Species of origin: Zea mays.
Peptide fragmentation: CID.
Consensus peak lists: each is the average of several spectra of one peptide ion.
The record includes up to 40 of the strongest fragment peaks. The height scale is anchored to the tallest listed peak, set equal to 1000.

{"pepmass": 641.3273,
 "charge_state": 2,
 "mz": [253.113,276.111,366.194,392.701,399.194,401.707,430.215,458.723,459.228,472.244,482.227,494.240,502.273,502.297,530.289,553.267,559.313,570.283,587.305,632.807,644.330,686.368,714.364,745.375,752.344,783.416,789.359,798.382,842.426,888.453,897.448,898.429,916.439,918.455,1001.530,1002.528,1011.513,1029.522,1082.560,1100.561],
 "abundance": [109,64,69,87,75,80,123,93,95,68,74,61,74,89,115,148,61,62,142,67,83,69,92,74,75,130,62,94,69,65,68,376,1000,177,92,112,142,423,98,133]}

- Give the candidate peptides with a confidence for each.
  PAFTLGGTGGGIAY
How sure: very strong
Other contenders: none

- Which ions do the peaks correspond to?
  253.113 → y2
366.194 → y3
399.194 → b4-H2O
502.297 → a5
530.289 → b5
559.313 → a6
587.305 → b6
632.807 → p-NH3++
644.330 → b7
745.375 → b8
752.344 → y9
888.453 → a11
898.429 → b11-H2O
916.439 → b11
1001.530 → a12
1002.528 → a12 13C
1011.513 → b12-H2O
1029.522 → b12
1082.560 → b13-H2O
1100.561 → b13

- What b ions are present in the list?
  b5, b6, b7, b8, b11, b12 and b13.

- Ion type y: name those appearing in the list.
  y2, y3 and y9.

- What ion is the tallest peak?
  The peak at m/z 916.439 is the ion b11, which here means the first 11 residues (PAFTLGGTGGG), charge 1+.